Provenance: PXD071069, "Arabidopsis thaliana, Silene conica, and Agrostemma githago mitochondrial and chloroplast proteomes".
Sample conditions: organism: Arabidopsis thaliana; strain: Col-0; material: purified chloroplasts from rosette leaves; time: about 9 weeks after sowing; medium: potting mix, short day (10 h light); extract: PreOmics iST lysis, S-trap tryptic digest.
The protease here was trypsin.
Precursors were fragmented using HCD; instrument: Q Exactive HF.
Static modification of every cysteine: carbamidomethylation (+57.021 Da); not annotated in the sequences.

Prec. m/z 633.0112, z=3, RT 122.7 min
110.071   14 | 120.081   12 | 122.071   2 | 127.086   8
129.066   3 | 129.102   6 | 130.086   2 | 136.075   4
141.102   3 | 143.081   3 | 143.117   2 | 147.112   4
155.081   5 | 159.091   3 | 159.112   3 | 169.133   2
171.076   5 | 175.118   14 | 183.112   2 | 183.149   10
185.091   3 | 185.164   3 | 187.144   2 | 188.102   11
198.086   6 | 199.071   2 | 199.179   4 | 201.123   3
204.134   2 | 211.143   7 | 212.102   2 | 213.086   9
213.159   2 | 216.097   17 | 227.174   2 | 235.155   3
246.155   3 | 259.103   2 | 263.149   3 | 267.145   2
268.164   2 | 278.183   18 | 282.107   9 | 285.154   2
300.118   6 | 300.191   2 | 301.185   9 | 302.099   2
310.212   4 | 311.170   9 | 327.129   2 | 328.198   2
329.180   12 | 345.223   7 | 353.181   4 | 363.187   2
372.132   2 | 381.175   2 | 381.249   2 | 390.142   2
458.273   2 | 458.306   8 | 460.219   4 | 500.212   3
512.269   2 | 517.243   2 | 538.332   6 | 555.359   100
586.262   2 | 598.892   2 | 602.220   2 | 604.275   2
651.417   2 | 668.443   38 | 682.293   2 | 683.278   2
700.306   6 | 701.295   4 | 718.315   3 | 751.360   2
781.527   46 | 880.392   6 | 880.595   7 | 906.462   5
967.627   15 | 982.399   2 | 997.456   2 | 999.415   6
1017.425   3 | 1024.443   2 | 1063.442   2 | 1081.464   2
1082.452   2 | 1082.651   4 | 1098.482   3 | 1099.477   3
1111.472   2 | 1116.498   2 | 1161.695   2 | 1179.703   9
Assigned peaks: {"y(1)": 175.12, "y(2)": 246.16, "y(3)": 345.22, "y(4)": 458.31, "y(5)": 555.36, "y(5)(2+)": 278.18, "y(6)": 668.44, "y(7)": 781.53, "y(8)": 880.60, "y(9)": 967.63, "y(10)": 1082.65, "y(11)": 1179.70, "b(2)": 216.10, "b(3)": 329.18, "b(4)": 460.22, "b(5)": 517.24, "b(6)": 604.28, "b(7)": 718.32, "b(10)": 1017.43, "b(11)": 1116.50, "y(3)-NH3": 328.20, "y(5)-NH3": 538.33, "y(6)-NH3": 651.42, "y(11)-H2O": 1161.70, "b(2)-H2O": 198.09, "b(2)-NH3": 199.07, "b(3)-H2O": 311.17, "b(5)-NH3": 500.21, "b(6)-H2O": 586.26, "b(7)-H2O": 700.31, "b(7)-NH3": 701.30, "b(10)-H2O": 999.42, "b(11)-H2O": 1098.48, "b(11)-NH3": 1099.48, "a(2)": 188.10, "a(3)": 301.19, "int(LP-CO)": 183.15, "int(PD-CO)": 185.09, "int(VL-CO)": 185.16, "int(LL-CO)": 199.18, "int(LP)": 211.14, "int(NP)": 212.10, "int(PD)": 213.09, "int(VL)": 213.16, "int(LL)": 227.17, "int(GSN)": 259.10, "int(PDS-H2O)": 282.11, "int(PDS)": 300.12, "int(SVL)": 300.19, "int(PLV)": 310.21, "int(NPD)": 327.13, "int(PLVA)": 381.25, "int(MGSN)": 390.14, "int(PDSVL)": 512.27}
Candidate peptides:
* NTLMGSNPDSVLLPLVAR (99%)
Modifications: none
Elemental formula: C82H141N23O26S
Theoretical neutral mass: 1896.0139 Da
Mass error: -1.1 ppm
Backbone bonds with an ion: 16 of 17
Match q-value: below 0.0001
Order not shown by the fragments: N1-T2